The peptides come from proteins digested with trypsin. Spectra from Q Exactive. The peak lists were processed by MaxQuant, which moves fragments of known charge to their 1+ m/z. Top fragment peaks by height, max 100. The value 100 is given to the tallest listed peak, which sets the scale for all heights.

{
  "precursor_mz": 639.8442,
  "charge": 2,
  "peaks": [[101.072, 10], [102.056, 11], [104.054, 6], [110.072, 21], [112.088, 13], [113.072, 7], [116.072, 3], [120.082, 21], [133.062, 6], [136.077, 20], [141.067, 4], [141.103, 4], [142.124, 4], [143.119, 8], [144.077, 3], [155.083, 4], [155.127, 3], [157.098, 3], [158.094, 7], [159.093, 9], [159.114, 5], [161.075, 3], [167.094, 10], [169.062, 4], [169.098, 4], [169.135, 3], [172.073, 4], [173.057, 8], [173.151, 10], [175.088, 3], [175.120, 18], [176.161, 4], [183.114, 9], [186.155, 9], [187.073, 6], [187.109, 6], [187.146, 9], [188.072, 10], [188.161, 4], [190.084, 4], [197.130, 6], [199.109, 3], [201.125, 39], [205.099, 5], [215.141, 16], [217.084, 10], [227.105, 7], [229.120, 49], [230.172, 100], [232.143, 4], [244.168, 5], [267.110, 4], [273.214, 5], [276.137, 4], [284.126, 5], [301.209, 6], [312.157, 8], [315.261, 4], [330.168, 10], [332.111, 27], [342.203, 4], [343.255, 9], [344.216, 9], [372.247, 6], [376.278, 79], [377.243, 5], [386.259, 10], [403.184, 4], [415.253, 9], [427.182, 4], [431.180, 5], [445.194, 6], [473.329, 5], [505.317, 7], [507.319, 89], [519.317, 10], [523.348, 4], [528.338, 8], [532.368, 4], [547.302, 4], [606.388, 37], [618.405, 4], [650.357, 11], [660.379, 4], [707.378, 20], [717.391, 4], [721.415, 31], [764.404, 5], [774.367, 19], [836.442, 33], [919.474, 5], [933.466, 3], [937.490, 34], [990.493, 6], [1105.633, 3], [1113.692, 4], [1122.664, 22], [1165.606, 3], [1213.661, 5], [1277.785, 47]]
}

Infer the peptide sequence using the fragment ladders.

The precursor ion at m/z 639.8442 carries charge 2+, so its neutral mass is 1277.674 Da.

y fragments, read from the C-terminus, starting with one water and one proton (19.018):
y1 376.278: +357.260 = K(+229.16)
y2 507.319: +131.041 = M
y3 606.388: +99.069 = V
y4 721.415: +115.027 = D
y5 836.442: +115.027 = D
y6 937.490: +101.048 = T
y8 1165.606: +228.116 = perhaps D + L/I, or E + V (order unknown)
Remainder from the last y ion to MH+: 113.08 = L/I

Reading the b ions from the N-terminus, with a proton (1.007) as the start:
b2 229.120: +228.113 = perhaps D + L/I, or E + V, or M + P (order unknown)
b3 342.203: +113.083 = L/I

The complement of y 1165.606 lies 115.04 from b 229.120: D

IDITDDVMK[+229.1629] is the matched peptide, and its calculated mass is 1277.674 Da. These steps cannot tell L from I.

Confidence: 0.99
Annotation:
- Imm-M, 104.054
- a2, 201.125
- b2, 229.120
- intact tag, 230.172
- int DIT-H2O, 312.157
- int DIT, 330.168
- int TDD, 332.111
- b3, 342.203
- y1, 376.278
- int TDDV, 431.180
- int DITD, 445.194
- y2, 507.319
- y3, 606.388
- y4, 721.415
- y5, 836.442
- y6-H2O, 919.474
- y6, 937.490
- y8, 1165.606